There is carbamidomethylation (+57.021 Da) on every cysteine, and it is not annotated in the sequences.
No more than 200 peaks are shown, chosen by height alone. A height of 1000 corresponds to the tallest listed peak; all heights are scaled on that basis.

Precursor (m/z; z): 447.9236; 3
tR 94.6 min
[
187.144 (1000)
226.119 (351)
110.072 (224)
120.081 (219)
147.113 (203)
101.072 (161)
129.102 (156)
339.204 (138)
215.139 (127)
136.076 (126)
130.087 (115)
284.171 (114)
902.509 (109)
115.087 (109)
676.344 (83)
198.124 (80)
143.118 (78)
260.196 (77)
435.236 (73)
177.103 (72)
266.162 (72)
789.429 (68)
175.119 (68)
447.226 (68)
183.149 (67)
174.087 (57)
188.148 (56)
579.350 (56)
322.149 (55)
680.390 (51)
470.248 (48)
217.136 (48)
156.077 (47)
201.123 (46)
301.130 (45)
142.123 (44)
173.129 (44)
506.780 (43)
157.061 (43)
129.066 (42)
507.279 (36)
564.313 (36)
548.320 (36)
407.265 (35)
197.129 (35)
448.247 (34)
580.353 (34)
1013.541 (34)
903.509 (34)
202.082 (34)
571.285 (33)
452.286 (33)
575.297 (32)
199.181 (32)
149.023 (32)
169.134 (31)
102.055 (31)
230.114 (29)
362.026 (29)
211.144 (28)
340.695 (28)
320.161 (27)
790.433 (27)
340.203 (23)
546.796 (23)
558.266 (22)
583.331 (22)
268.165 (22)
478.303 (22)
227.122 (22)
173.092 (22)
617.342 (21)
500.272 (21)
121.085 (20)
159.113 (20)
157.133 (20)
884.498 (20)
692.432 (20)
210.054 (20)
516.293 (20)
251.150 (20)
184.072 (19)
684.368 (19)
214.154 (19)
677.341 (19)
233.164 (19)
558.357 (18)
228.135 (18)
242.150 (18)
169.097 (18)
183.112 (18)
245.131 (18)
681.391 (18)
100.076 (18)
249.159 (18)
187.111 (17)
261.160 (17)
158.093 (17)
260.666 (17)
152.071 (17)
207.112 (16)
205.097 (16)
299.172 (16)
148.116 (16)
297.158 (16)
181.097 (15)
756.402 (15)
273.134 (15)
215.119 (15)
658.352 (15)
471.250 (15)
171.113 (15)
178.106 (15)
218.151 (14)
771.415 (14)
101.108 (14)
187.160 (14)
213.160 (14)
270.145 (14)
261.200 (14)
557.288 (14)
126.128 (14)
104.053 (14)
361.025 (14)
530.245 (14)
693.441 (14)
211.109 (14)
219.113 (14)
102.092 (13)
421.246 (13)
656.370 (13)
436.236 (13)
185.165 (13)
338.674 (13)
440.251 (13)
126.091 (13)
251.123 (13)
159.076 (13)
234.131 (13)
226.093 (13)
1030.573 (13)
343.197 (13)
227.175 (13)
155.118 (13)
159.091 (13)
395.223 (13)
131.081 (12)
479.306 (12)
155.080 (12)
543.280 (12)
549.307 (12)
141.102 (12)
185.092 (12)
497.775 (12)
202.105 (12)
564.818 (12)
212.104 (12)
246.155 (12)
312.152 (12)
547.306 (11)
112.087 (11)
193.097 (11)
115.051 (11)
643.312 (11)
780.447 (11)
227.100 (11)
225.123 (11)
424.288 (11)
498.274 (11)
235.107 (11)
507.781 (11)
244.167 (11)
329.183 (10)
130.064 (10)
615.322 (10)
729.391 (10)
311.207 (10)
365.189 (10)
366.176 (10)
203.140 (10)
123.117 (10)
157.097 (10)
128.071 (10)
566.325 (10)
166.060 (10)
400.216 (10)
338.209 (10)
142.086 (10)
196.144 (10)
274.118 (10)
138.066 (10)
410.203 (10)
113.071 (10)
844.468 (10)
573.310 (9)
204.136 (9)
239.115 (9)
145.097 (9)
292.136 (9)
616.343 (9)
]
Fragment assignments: 147.11 y1+, 284.17 y2+, 575.30 y4+, 676.34 y5+, 338.67 y5++, 789.43 y6+, 395.22 y6++, 902.51 y7+, 1030.57 y8+, 564.31 y9++, 215.14 b2+, 440.25 b4+, 129.10 y1-H2O+, 130.09 y1-NH3+, 266.16 y2-H2O+, 557.29 y4-H2O+, 558.27 y4-NH3+, 771.42 y6-H2O+, 884.50 y7-H2O+, 1013.54 y8-NH3+, 506.78 y8-H2O++, 197.13 b2-H2O+, 187.14 a2+, 183.15 internal-LP-CO, 198.12 internal-PQ-CO, 199.18 internal-LL-CO, 211.14 internal-LP, 212.10 internal-TQ-H2O, 214.15 internal-QL-CO, 226.12 internal-PQ, 227.18 internal-LL, 230.11 internal-TQ, 242.15 internal-QL, 273.13 internal-YH-CO, 301.13 internal-YH, 339.20 internal-LPQ, 343.20 internal-LTQ, 452.29 internal-LPQL, 681.39 internal-PQLLTQ, 101.07 imm(Q), 101.11 imm(K), 110.07 imm(H), 136.08 imm(Y), 148.12 y1+ iso1, 188.15 a2+ iso1, 227.12 internal-PQ iso1, 507.28 y8-H2O++ iso1, 507.78 y8-H2O++ iso2, 564.82 y9++ iso1, 790.43 y6+ iso1, 903.51 y7+ iso1
Candidate: TLPQLLTQYHK (99%)
Modifications: none
Monoisotopic mass: 1340.7452 Da
Precursor error: +2.8 ppm
Organism: Caenorhabditis elegans
Measured neutral mass: 1340.749 Da
Stretches of unproven order: T1-L2, Q8-Y9

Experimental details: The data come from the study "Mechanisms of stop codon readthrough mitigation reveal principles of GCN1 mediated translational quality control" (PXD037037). The study's record names Caenorhabditis elegans and Homo sapiens. Proteins were subjected to digestion with trypsin. Instrument: Q Exactive HF; fragmentation: HCD.